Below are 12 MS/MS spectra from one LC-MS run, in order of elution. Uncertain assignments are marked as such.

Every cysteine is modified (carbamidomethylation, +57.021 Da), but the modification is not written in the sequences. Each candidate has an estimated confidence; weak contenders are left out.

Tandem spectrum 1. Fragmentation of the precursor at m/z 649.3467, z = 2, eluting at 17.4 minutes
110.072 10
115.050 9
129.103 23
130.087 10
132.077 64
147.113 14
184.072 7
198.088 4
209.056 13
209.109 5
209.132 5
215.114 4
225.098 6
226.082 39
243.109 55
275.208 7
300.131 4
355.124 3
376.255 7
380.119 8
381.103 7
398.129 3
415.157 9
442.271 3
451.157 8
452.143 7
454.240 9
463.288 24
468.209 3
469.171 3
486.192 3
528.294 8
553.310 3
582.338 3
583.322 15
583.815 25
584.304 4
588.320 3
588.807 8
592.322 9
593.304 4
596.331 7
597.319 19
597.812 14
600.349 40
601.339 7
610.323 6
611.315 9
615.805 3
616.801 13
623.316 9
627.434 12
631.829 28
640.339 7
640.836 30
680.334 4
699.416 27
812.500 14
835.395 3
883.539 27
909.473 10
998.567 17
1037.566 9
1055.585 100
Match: NQGDALVHSTKK
Probability: 99%
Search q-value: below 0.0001
Peak labels: imm H (110.072), y1-18 (129.103), y1-17 (130.087), y1 (147.113), a2 (215.114), b2-18 (225.098), b2-17 (226.082), b2 (243.109), y2 (275.208), b3 (300.131), y3 (376.255), b4-17 (398.129), b4 (415.157), y8^2 (442.271), int. HSTK (454.240), y4 (463.288), b5-17 (469.171), b5 (486.192), y10^2 (528.294), y5-18 (582.338), y5-17 (583.322), y11-17^2 (583.815), y11^2 (592.322), y5 (600.349), prec-18^2 (640.339), prec-17^2 (640.836), b7-18 (680.334), y6 (699.416), y7 (812.500), b8 (835.395), y8 (883.539), y9 (998.567), y10-18 (1037.566), y10 (1055.585)

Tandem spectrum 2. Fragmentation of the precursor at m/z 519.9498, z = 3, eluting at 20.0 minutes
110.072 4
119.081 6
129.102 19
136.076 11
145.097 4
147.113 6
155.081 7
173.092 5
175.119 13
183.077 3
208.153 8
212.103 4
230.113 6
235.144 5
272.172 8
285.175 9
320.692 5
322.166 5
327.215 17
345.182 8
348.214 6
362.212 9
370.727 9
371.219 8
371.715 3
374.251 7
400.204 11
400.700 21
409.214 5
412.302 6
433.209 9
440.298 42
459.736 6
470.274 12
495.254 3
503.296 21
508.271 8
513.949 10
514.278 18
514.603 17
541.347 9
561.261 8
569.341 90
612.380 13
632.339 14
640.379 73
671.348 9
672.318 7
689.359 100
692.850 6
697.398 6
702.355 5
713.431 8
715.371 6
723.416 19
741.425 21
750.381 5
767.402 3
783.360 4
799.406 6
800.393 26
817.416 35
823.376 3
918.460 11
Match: RAVIEATQGEERAK
Probability: 99%
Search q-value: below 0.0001
Peak labels: y1-18 (129.102), int. AT-28 (145.097), y1 (147.113), int. AT-18 (155.081), int. AT (173.092), int. TQ-18 (212.103), int. TQ (230.113), b5^2 (285.175), b6^2 (320.692), b3 (327.215), y6^2 (345.182), b7-18^2 (362.212), b7^2 (371.219), y3 (374.251), y7-18^2 (400.204), y7-17^2 (400.700), y7^2 (409.214), a4 (412.302), b4 (440.298), y8^2 (459.736), y9^2 (495.254), y4 (503.296), prec-18^3 (513.949), prec-17^3 (514.278), a5 (541.347), b5 (569.341), a6 (612.380), y5 (632.339), b6 (640.379), y6-18 (671.348), y6 (689.359), y13-17^2 (692.850), a7 (713.431), b7-18 (723.416), b7 (741.425), y7-18 (799.406), y7-17 (800.393), y7 (817.416), y8 (918.460)

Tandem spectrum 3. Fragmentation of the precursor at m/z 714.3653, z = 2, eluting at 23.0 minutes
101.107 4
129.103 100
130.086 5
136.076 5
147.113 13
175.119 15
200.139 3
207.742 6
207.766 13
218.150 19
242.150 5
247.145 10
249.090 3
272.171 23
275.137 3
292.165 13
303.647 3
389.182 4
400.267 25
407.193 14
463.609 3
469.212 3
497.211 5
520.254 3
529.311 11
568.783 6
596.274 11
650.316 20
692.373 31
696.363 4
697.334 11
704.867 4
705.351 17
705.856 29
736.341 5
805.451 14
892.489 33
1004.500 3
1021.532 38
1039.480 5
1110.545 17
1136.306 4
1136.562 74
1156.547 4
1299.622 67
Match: KYDESLYEKPR
Probability: 99%
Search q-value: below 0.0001
Protein: GTPase Obg (obgE, A0A107JE88)
Peak labels: a1 (101.107), imm Y (136.076), y1 (175.119), y2 (272.171), b2-17 (275.137), b2 (292.165), b3-18 (389.182), y3 (400.267), b3 (407.193), y4 (529.311), y9^2 (568.783), y10^2 (650.316), y5 (692.373), prec-18^2 (705.351), prec-17^2 (705.856), y6 (805.451), y7 (892.489), y8-17 (1004.500), y8 (1021.532), y9 (1136.562), b9 (1156.547), y10 (1299.622)

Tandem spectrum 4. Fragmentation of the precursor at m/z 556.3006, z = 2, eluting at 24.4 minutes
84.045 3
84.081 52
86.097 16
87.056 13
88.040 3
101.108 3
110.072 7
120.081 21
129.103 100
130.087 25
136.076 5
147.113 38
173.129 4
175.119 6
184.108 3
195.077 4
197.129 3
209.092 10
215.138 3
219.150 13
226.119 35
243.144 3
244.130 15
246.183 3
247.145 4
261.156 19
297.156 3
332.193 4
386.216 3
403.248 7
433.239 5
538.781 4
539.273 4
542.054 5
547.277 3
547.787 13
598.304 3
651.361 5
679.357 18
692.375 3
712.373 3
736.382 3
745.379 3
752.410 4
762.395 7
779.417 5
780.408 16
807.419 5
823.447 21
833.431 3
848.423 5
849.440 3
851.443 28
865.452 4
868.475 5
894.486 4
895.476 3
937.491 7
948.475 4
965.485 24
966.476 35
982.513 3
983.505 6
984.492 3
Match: FVRFETANK
Probability: 99%
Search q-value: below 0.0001
Peak labels: imm E-18 (84.045), imm K-17 (84.081), imm N (87.056), imm K (101.108), imm F (120.081), y1-18 (129.103), y1-17 (130.087), y1 (147.113), a2 (219.150), y2-18 (243.144), y2-17 (244.130), b2 (247.145), y2 (261.156), y3 (332.193), b3-17 (386.216), b3 (403.248), y4 (433.239), prec-17^2 (547.787), a5 (651.361), b5 (679.357), a6 (752.410), b6-18 (762.395), b6 (780.408), a7 (823.447), b7-18 (833.431), y7-17 (848.423), b7 (851.443), y7 (865.452), a8 (937.491), b8 (965.485)

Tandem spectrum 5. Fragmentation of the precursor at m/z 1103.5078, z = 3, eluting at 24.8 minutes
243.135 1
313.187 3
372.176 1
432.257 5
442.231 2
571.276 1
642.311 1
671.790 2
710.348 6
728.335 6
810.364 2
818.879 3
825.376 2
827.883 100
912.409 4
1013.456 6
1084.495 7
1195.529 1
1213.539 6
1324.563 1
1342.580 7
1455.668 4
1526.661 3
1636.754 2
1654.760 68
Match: HEAGMRQLFERPSDM[Oxidation]VFPETDDPIDFGR
Probability: 55%
Other candidates: HEAGM[Oxidation]RQLFERPSDMVFPETDDPIDFGR (prob. 5%)
Too few site-determining ions to place the modification firmly.
Peak labels (best match): b7 (810.364), b14-18^2 (818.879), b14^2 (827.883), b23-18^2 (1342.580), b14-18 (1636.754), b14 (1654.760)

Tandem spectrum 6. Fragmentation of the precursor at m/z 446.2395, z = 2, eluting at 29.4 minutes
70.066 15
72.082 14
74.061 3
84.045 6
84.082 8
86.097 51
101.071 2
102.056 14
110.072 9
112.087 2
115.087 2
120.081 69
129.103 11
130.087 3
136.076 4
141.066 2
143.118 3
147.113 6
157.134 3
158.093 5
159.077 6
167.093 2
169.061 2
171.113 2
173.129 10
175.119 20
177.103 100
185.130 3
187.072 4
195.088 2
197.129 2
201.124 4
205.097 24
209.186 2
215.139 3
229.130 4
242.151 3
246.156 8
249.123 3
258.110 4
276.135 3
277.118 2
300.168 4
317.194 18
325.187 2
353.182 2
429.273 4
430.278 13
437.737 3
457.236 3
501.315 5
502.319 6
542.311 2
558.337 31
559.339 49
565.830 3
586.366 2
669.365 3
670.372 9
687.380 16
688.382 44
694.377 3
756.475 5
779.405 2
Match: GFEGALAAR
Probability: 99%
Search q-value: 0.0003
Peak labels: imm E-18 (84.045), imm L/I (86.097), imm E (102.056), imm R-17 (112.087), imm F (120.081), int. AL-28 (157.134), y1-17 (158.093), int. EG-28 (159.077), int. EG-18 (169.061), y1 (175.119), a2 (177.103), int. AL (185.130), int. EG (187.072), b2 (205.097), y2-17 (229.130), int. GAL (242.151), y2 (246.156), int. FE-28 (249.123), int. EGA (258.110), int. FE (277.118), y3-17 (300.168), y3 (317.194), y4 (430.278), y5 (501.315), y6 (558.337), y7-18 (669.365), y7 (687.380)

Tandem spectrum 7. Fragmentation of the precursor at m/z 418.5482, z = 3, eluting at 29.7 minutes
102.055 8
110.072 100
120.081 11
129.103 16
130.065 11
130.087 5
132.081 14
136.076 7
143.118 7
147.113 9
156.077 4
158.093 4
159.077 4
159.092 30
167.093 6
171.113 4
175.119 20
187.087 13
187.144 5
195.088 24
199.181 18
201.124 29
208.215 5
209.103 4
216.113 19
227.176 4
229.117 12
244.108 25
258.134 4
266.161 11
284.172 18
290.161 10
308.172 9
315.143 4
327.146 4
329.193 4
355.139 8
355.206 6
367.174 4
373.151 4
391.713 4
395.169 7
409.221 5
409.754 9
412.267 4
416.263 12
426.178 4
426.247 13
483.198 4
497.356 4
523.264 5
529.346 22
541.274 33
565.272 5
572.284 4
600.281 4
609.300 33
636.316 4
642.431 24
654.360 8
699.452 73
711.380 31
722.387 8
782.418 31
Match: VEGWAGIDAAHK
Probability: 99%
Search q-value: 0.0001
Protein: Inorganic pyrophosphatase (ppa, A0A1R1JFB5)
Peak labels: imm E (102.055), imm H (110.072), y1-18 (129.103), y1-17 (130.087), int. GI-28 (143.118), y1 (147.113), imm W (159.092), int. GI (171.113), a2 (201.124), int. AH (209.103), int. GW-28 (216.113), b2 (229.117), int. GW (244.108), y2-18 (266.161), y2 (284.172), int. GWA (315.143), int. EGW-18 (355.139), y3 (355.206), int. EGW (373.151), y8^2 (391.713), int. DAAH (395.169), y4-17 (409.221), y4 (426.247), y5-18 (523.264), y5 (541.274), a6 (572.284), b6 (600.281), y6 (654.360), y7 (711.380), y8 (782.418)
Apparently also in the isolation window: HGLLGLAR/2 at m/z 418.76, with y1 (175.119), b2 (195.088), b3 (308.172), y4 (416.263), y5 (529.346), y6 (642.431), y7 (699.452)

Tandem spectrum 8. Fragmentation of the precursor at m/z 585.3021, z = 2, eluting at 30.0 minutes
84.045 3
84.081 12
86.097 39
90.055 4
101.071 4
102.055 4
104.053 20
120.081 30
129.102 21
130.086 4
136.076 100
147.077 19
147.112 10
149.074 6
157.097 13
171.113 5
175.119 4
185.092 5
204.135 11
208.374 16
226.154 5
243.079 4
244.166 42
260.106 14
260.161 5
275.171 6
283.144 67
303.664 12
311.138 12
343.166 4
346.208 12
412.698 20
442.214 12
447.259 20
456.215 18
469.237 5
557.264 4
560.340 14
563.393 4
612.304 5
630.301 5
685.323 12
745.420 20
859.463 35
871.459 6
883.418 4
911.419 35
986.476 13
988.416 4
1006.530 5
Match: YFNGQITAAGK
Probability: 99%
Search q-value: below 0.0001
Peak labels: imm Q-17 (84.045), imm K-17 (84.081), imm L/I (86.097), imm Q (101.071), imm F (120.081), y1-18 (129.102), y1-17 (130.086), imm Y (136.076), y1 (147.112), y2 (204.135), y3 (275.171), a2 (283.144), b2 (311.138), y4 (346.208), y5 (447.259), y6 (560.340), y8 (745.420), y9 (859.463), y10 (1006.530)

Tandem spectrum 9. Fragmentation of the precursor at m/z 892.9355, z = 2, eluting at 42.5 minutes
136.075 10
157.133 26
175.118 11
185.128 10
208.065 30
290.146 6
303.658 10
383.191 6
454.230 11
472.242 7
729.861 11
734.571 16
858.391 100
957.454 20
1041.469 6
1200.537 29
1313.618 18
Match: AIESALDQVPNLDEDR
Probability: 90%
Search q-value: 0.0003
Protein: NAD-glutamate dehydrogenase (CO711_26685, A0ABM6P1C5)
Peak labels: a2 (157.133), y1 (175.118), b2 (185.128), y2 (290.146), b4-18 (383.191), b5-18 (454.230), b5 (472.242), y7 (858.391), y8 (957.454), y10 (1200.537), y11 (1313.618)

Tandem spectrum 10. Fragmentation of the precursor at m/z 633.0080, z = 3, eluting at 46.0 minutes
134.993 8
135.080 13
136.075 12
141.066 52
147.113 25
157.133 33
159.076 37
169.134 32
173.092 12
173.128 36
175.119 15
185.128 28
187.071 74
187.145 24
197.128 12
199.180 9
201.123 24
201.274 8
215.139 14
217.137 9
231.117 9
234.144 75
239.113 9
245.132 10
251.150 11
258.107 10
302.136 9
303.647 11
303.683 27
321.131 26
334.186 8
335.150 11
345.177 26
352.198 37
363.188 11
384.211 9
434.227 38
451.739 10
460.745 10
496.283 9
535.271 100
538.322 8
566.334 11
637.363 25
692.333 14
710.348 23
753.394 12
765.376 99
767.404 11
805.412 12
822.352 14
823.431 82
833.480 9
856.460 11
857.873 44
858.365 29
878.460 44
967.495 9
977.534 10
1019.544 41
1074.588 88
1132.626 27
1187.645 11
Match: ADATLTHLPVLMVTAESK
Probability: 99%
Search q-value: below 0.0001
Peak labels: y1 (147.113), a2 (159.076), int. PV-28 (169.134), y3-18^2 (173.092), int. VT-28 (173.128), b2 (187.071), int. TL-28 (187.145), int. PV (197.128), int. VT (201.123), int. TL (215.139), int. LM-28 (217.137), int. MV (231.117), y2 (234.144), int. TH (239.113), int. LM (245.132), int. HL (251.150), b3 (258.107), int. TAE (302.136), int. LTH-18 (334.186), y3-18 (345.177), int. LTH (352.198), y3 (363.188), y4 (434.227), b9-18^2 (451.739), b9^2 (460.745), y5 (535.271), b7-18 (692.333), b7 (710.348), y7 (765.376), b8-18 (805.412), b8 (823.431), y8 (878.460), y9 (977.534), b10 (1019.544), y10 (1074.588), b11 (1132.626)

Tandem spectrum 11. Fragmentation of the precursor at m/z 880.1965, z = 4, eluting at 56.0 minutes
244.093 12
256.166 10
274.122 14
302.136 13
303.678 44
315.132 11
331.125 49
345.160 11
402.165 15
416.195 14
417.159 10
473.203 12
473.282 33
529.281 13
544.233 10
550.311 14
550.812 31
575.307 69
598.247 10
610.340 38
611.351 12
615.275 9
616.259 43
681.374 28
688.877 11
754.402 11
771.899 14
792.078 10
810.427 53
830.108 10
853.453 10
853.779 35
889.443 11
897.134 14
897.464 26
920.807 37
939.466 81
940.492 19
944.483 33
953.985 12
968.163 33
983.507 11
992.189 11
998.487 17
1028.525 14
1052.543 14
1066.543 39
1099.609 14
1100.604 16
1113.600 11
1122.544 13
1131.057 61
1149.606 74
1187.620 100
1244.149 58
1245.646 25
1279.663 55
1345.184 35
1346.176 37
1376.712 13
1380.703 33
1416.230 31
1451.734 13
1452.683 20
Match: DVSDQAAAAMALIENIQREDLNPLEEAHGIQR
Probability: 99%
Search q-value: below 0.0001
Peak labels: int. DQ (244.093), int. AAM (274.122), b3 (302.136), int. DQA (315.132), int. SDQ (331.125), int. AAAM (345.160), b4 (417.159), y4 (473.282), y10^2 (575.307), b6-18 (598.247), y5 (610.340), b6 (616.259), y6 (681.374), y12^2 (688.877), y20^3 (792.078), y7 (810.427), y22^3 (853.453), y23^3 (897.134), y23^3+i (897.464), y24^3 (920.807), y8 (939.466), y25^3 (944.483), y26^3 (968.163), y9 (1052.543), y18^2 (1066.543), y19-17^2 (1122.544), y19^2 (1131.057), y10 (1149.606), y20^2 (1187.620), y21^2 (1244.149), y11-18 (1245.646), y22^2 (1279.663), y23^2 (1345.184), b25-17^2 (1346.176), y12 (1376.712), y24^2 (1380.703), y25^2 (1416.230), y26^2 (1451.734)

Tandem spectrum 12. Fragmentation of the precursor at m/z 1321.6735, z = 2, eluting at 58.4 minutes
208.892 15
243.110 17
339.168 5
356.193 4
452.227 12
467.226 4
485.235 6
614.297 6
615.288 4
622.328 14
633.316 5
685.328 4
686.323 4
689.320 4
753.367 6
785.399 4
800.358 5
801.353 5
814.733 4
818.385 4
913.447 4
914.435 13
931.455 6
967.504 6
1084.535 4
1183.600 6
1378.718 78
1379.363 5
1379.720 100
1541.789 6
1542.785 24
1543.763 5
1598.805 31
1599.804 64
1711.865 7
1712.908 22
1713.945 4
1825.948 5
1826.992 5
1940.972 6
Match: ELNQFADLLGYPVTNTLMGLGGYR
Probability: 90%
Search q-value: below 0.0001
Peak labels: int. NQ (243.110), b3-18 (339.168), int. LNQ (356.193), y4 (452.227), b4-18 (467.226), b4 (485.235), b5-18 (614.297), y6 (622.328), b6-18 (685.328), b6-17 (686.323), y7 (753.367), b7-18 (800.358), b8-18 (913.447), b8-17 (914.435), b8 (931.455), y9 (967.504), b10-17 (1084.535), y13 (1378.718), y13+i (1379.720), y14 (1541.789), y15 (1598.805)

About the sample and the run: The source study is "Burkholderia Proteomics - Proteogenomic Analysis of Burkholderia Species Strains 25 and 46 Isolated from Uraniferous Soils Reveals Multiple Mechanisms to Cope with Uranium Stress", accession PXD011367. Sample species: Burkholderia sp. H5.7(2011). Sample conditions: strain: SRS-46; genome: SAMN08567954; material: cells; treatment: untreated (no uranium); dose: 0 µM uranium; time: 1 day; medium: 4 M medium with 0.04% yeast extract. Digestion: trypsin. Instrument: Q Exactive.